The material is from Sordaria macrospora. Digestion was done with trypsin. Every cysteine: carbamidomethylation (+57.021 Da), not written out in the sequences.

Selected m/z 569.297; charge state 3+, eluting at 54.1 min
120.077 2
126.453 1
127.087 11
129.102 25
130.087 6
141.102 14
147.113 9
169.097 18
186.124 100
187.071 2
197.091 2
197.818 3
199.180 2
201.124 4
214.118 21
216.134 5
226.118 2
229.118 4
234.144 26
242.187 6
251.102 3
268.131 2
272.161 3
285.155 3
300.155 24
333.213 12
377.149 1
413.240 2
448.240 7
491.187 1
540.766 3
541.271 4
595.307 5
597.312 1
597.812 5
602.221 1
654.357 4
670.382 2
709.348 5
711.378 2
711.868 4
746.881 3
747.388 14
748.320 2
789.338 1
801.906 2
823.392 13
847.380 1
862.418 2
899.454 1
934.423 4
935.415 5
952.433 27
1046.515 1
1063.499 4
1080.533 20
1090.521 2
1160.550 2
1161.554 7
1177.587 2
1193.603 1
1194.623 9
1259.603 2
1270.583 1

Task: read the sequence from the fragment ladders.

A precursor at m/z 569.297 with charge 3+ means a neutral mass of 1704.869 Da.

We read the y series from the C-terminus, starting from water plus a proton (19.018):
y1 147.113: +128.095 = K
y2 234.144: +87.031 = S
y3 333.213: +99.069 = V
y4 448.240: +115.027 = D
y5 595.307: +147.067 = F
y6 709.348: +114.041 = N
y7 823.392: +114.044 = N
y8 952.433: +129.041 = E
y9 1080.533: +128.100 = K
y10 1193.603: +113.070 = L/I
Between the last y ion and the whole peptide (MH+): 512.27 = an unresolved gap

b ions read from the N-terminal end; the starting point is a proton (1.007):
b2 214.118: +213.111 = tentatively G + R, or N + V, order unknown
b3 285.155: +71.037 = A

Across the two ladders, b 285.155 to the complement of y 1193.603: 228.13 = tentatively D + L/I, or E + V, order unknown

Partial sequence: {213.111}A{228.13}LKENNFDVSK. I and L are not distinguished.

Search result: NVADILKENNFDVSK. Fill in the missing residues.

NV weighs 213.111, for the gap of 213.111.
DI weighs 228.111, for the gap of 228.13.
Whole peptide: calculated 1704.868 Da, measured 1704.869.

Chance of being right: 0.99
Peak annotations: 129.102 = y1-H2O, 130.087 = y1-NH3, 147.113 = y1, 186.124 = a2, 187.071 = internal AD, 197.091 = b2-NH3, 201.124 = internal DI-CO, 214.118 = b2, 216.134 = y2-H2O, 229.118 = internal DI, 234.144 = y2, 242.187 = internal LK, 268.131 = b3-NH3, 285.155 = b3, 300.155 = internal ADI, 333.213 = y3, 413.240 = internal ADIL, 448.240 = y4, 491.187 = internal NNFD, 540.766 = y9^2+, 595.307 = y5, 597.312 = y10^2+, 709.348 = y6, 746.881 = y13^2+, 823.392 = y7, 934.423 = y8-H2O, 935.415 = y8-NH3, 952.433 = y8, 1063.499 = y9-NH3, 1080.533 = y9, 1193.603 = y10